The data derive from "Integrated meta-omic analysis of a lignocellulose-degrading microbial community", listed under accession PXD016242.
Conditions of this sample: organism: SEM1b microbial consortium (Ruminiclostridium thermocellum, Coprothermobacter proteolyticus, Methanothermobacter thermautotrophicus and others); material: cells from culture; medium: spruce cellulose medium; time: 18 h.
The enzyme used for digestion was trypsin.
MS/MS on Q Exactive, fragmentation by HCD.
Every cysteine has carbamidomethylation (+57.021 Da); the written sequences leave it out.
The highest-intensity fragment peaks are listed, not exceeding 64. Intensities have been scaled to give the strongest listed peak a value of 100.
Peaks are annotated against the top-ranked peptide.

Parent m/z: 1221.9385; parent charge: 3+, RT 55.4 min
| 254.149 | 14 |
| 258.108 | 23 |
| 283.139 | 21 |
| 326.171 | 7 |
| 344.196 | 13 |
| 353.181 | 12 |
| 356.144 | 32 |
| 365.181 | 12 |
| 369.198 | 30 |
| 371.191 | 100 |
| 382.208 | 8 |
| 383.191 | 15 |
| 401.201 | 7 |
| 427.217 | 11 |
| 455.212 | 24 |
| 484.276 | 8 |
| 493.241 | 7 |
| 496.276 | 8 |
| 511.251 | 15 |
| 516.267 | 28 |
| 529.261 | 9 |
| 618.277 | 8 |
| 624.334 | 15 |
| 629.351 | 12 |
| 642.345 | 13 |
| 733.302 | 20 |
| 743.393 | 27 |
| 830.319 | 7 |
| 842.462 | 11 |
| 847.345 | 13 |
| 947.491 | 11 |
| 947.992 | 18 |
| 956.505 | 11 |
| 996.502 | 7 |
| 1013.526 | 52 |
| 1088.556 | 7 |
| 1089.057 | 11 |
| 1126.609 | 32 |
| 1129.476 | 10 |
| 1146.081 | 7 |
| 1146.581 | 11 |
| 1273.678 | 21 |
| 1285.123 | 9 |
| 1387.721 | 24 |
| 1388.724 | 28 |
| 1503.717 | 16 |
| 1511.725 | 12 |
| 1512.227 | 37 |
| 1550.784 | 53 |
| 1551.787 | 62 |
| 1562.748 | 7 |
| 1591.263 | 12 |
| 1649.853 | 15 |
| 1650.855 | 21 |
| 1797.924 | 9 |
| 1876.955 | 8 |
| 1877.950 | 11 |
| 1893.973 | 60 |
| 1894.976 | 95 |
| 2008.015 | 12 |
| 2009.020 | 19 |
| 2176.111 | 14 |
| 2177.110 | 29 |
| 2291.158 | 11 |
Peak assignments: [(369.198, "y3+ +HGR"), (516.267, "y4+ +F"), (629.351, "y5+ +L"), (743.393, "y6+ +N"), (842.462, "y7+ +V"), (956.505, "y8+ +N"), (1013.526, "y9+ +G"), (1126.609, "y10+ +L"), (1273.678, "y11+ +F"), (1387.721, "y12+ +N"), (1550.784, "y13+ +Y"), (1649.853, "y14+ +V"), (1893.973, "y16+ +PF"), (947.491, "y16++"), (2008.015, "y17+ +N"), (2176.111, "y19+ +PA"), (1088.556, "y19++"), (1511.725, "y26++"), (371.191, "b3+ +IEQ"), (484.276, "b4+ +I"), (642.345, "b6+ +GT"), (996.502, "y9-NH3+"), (1876.955, "y16-NH3+"), (353.181, "b3-H2O+"), (624.334, "b6-H2O+"), (258.108, "internal EQ"), (283.139, "internal NPA"), (344.196, "internal PFV"), (356.144, "internal PEE"), (455.212, "internal PEEV"), (618.277, "internal PEEVY"), (733.302, "internal PEEVYD"), (947.992, "y16++ isotope"), (1089.057, "y19++ isotope"), (1388.724, "y12+ isotope"), (1512.227, "y26++ isotope"), (1551.787, "y13+ isotope"), (1650.855, "y14+ isotope"), (1877.950, "y16-NH3+ isotope"), (1894.976, "y16+ isotope"), (2009.020, "y17+ isotope"), (2177.110, "y19+ isotope")]
ID: IEQIGTPEEVYDNPANPFVYNFLGNVNLFHGR
Confidence: 0.99
Error: +3.9 ppm | Intensity explained: 83% | Cleavages seen: 18 of 31 | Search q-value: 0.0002 | From protein: Sulfate ABC transporter, ATPase subunit (Cthe_2534, A3DIF7) | Residues whose order the peaks leave open: I1-Q3, G5-T6, P7-N13, P14-A15, P17-F18, H30-R32